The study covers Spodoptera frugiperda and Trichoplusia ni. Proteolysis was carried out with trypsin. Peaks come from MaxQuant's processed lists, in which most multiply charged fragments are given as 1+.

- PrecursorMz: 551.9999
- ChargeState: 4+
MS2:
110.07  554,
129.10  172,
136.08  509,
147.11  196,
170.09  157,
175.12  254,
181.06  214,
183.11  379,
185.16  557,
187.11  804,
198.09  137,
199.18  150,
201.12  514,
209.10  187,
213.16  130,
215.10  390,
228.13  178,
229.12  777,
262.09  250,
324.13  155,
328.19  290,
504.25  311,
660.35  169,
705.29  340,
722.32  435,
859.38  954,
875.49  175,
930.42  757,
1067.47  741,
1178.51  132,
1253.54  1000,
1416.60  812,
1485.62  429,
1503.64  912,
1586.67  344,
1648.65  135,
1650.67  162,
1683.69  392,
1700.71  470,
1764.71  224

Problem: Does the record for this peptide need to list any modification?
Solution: Yes, report oxidation on M6 and dioxidation on W14.

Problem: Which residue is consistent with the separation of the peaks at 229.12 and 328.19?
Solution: Gap: 99.07 | Match: valine (V) | Residue mass: 99.07

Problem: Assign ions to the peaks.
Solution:
y1 +R 175.12
y5 504.25
y6 +W[Dioxidation] 722.32
y7 +H 859.38
y8 +A 930.42
y9 +H 1067.47
y11 +GE 1253.54
y12 +Y 1416.60
y13 +S 1503.64
y14 +M[Oxidation] 1650.67
y15 +N 1764.71
b2 +ID 229.12
b3 +V 328.19
y6-NH3 705.29
y10-H2O 1178.51
y13-H2O 1485.62
y14-CH4SO 1586.67
y15-CH4SO 1700.71
a2 201.12
internal VI-CO 185.16
internal DV-CO 187.11
internal HA 209.10
internal VI 213.16
internal DV 215.10
internal IN 228.13
internal NM[Oxidation] 262.09
internal GEH 324.13
Imm-H 110.07
Imm-Y 136.08

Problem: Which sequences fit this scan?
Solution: IDVINM[Oxidation]SYGEHAHW[Dioxidation]SNAGR (confidence 0.90)

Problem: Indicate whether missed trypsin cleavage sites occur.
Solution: No missed cleavages.

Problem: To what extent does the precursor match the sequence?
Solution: The m/z should be 551.9999 in theory, so the error is 0.0 ppm.